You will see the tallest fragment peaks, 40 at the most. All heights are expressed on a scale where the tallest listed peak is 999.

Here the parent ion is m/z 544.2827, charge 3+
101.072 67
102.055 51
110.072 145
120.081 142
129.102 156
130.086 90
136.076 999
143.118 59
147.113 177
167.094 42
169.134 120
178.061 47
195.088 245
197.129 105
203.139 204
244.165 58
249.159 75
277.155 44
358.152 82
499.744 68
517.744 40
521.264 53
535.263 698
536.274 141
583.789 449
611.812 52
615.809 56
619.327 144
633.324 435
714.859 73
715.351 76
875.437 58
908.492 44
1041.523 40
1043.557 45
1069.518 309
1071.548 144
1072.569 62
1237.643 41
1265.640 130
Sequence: GHYAERVGAGAPVYLA, probability 0.90
Calculated monoisotopic mass: 1629.8263 Da
Bond coverage: 7 of 15
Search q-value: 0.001
Source protein: Histone H2AX (H2ax, P27661)
Location: 38-53
Cleavage: one end was not made by the enzyme
Stretches of unproven order: G1-H2, A4-G10, L15-A16
Peak annotations:
y2	203.139
b2	195.088
b3	358.152
b10++	499.744
b11	1069.518
b11++	535.263
b12++	583.789
b13	1265.640
b13++	633.324
b14++	714.859
a2	167.094
a11	1041.523
a13	1237.643
internal PV-CO	169.134
internal PV	197.129
internal YL-CO	249.159
internal YL	277.155
imm(E)	102.055
imm(H)	110.072
imm(Y)	136.076

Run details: The sample material stems from Mus musculus. Sample conditions: strain: C57BL/10J; extract: SDS lysate, MED FASP LysC and trypsin digest. Digestion protease: trypsin. MS instrument: Q Exactive HF | fragmentation: HCD.